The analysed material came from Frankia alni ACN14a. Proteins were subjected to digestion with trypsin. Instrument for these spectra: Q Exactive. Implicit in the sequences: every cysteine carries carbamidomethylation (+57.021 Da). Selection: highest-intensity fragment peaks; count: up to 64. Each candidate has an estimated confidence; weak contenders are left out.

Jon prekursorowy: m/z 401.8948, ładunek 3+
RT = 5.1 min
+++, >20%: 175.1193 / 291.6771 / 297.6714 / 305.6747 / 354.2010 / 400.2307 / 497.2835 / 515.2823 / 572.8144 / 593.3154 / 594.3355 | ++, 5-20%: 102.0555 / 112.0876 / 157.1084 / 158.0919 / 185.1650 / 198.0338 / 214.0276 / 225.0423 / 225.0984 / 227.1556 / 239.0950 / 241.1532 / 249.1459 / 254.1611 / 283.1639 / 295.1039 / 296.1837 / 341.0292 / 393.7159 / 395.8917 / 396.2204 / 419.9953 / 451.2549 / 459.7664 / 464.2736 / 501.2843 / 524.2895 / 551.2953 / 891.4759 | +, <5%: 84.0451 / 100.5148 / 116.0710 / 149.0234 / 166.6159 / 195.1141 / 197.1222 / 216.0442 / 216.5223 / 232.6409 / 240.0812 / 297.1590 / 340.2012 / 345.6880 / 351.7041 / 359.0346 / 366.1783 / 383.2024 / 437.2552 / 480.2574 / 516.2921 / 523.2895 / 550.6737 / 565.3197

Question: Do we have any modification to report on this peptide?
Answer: No modifications to list.

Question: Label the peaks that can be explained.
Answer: 84.0451 is imm. E-H2O; 102.0555 is imm. E; 112.0876 is imm. R-NH3; 157.1084 is b2++; 158.0919 is y1-NH3; 175.1193 is y1; 195.1141 is int. PP; 197.1222 is b3-NH3++; 232.6409 is b4-NH3++; 241.1532 is b4++; 249.1459 is y4++; 254.1611 is int. RP; 296.1837 is b2-NH3; 297.1590 is b5-NH3++; 297.6714 is y5++; 305.6747 is b5++; 345.6880 is b6-NH3++; 354.2010 is b6++; 383.2024 is y3-NH3; 395.8917 is precursor-H2O+++; 396.2204 is precursor-NH3+++; 400.2307 is y3; 451.2549 is b8++; 464.2736 is b4-NH3; 480.2574 is y4-NH3; 497.2835 is y4; 515.2823 is b9++; 524.2895 is y9++; 593.3154 is b5-NH3; 594.3355 is y5; 891.4759 is y8

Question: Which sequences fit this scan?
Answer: RRPAEPPPQR
Certainty: secure, 99%
Other possibilities: nothing close

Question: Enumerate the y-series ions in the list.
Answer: y1, y3, y4, y5, y8 and y9.

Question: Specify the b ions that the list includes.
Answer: b2, b4, b5, b6, b8 and b9.

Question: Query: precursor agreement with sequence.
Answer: The theoretical value, m/z 401.8950, yields a relative error of -0.6 ppm.